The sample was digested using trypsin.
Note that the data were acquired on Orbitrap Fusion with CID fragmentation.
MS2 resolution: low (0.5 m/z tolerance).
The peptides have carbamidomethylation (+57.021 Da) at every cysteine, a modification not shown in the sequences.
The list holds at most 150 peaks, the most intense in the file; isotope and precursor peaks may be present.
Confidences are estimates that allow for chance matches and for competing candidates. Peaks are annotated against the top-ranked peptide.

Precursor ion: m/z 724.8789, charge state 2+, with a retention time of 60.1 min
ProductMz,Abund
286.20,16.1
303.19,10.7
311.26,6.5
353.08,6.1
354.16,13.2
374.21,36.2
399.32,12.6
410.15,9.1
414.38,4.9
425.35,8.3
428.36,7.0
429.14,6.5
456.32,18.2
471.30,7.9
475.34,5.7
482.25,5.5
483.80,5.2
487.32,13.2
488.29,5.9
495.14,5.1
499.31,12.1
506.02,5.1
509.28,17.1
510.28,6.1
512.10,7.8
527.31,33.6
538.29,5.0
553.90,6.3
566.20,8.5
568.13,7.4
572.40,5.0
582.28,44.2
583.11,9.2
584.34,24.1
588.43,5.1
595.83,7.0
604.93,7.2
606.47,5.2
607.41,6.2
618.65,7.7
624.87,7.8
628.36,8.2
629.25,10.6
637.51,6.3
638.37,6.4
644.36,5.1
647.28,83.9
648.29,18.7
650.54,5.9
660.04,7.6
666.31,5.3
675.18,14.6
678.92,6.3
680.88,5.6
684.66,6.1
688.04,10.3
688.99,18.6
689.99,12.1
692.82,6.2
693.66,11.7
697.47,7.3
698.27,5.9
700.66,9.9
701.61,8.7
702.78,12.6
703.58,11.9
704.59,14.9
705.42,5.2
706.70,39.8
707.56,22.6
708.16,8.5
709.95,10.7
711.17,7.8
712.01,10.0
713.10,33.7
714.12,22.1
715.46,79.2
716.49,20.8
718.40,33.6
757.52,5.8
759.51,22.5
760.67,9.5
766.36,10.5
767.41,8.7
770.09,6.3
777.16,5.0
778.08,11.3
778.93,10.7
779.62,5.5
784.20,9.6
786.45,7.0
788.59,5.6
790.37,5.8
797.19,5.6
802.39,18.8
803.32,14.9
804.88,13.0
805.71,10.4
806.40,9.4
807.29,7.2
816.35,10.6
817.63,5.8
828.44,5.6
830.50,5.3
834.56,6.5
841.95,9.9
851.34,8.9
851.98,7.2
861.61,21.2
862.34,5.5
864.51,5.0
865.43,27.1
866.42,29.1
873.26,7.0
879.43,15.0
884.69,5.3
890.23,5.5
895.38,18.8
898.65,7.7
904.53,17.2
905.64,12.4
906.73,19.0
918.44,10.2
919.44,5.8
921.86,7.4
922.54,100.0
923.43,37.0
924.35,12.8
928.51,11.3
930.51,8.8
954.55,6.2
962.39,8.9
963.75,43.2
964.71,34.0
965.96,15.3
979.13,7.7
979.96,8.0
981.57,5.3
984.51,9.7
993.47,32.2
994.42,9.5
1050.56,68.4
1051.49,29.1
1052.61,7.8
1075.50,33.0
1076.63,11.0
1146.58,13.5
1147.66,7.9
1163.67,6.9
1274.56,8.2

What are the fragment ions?
y2	303.19
y3	374.21
y4	487.32
y5	647.28
y6	718.40
y7	865.43
y8	922.54
y9	993.47
y10	1050.56
y11	1163.67
y11^2	582.28
b3	286.20
b4	399.32
b5	456.32
b6	527.31
b7	584.34
b9	802.39
b10	962.39
b11	1075.50
b12	1146.58
b13	1274.56
b6-H2O	509.28
a5	428.36
a6	499.31
y4 iso1	488.29
y5 iso1	648.29
y8 iso1	923.43
y9 iso1	994.42
y10 iso1	1051.49
b11 iso1	1076.63
b12 iso1	1147.66

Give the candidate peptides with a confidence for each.
GVEIGAGFACIAQR - confident

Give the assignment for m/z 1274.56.
The peak at m/z 1274.56 is assigned to b13, which represents the first 13 residues (GVEIGAGFACIAQ), charge 1+.

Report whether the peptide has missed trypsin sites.
The peptide contains none.

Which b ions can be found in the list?
b3, b4, b5, b6, b7, b9, b10, b11, b12 and b13.